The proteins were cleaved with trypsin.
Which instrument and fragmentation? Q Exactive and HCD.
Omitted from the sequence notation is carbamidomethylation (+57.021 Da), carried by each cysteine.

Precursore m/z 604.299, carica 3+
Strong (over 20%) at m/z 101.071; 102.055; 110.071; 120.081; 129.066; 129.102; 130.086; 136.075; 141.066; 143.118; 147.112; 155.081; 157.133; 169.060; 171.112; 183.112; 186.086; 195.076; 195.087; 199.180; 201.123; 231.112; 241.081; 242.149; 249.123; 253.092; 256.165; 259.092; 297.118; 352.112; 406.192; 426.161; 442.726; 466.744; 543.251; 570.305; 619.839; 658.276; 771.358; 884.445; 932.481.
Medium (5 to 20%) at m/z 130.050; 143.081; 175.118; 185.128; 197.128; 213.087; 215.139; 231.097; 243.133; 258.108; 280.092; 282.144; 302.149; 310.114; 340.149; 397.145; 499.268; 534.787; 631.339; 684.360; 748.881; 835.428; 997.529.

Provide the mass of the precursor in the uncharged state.
Multiplying (m/z − 1.00728) by 3 gives a neutral mass of 1809.875 Da.

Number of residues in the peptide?
It has 17 residues.

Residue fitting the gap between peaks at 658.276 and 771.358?
gap=113.082; residue=leucine or isoleucine (L/I); residue mass=113.084

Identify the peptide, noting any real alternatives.
EGQEEVAAILIDHGSDK, very strong

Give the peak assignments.
101.07 Q immonium | 102.06 a(1) | 110.07 H immonium | 129.10 y(1)-18 | 130.09 y(1)-17 | 147.11 y(1) | 169.06 b(2)-18 | 195.09 y(4)-17^2 | 242.15 internal VAA | 256.17 internal AAI | 297.12 b(3)-18 | 310.11 internal DHG | 397.15 internal DHGS | 406.19 y(4) | 426.16 b(4)-18 | 442.73 y(8)^2 | 499.27 y(9)^2 | 534.79 y(10)^2 | 543.25 y(5) | 570.31 y(11)^2 | 619.84 y(12)^2 | 658.28 y(6) | 684.36 y(13)^2 | 748.88 y(14)^2 | 771.36 y(7) | 884.45 y(8) | 997.53 y(9)

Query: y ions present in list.
y1, y4, y5, y6, y7, y8, y9, y10, y11, y12, y13 and y14.

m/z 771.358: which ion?
m/z 771.358 = y(7); the last 7 residues (IDHGSDK), charge 1+.

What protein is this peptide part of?
BMA-UNC-44, isoform h (Bma-unc-44, A0A0J9XLP7), residues 573 to 589; the same sequence is also encoded elsewhere (other genes: 3).

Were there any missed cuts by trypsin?
No site was missed.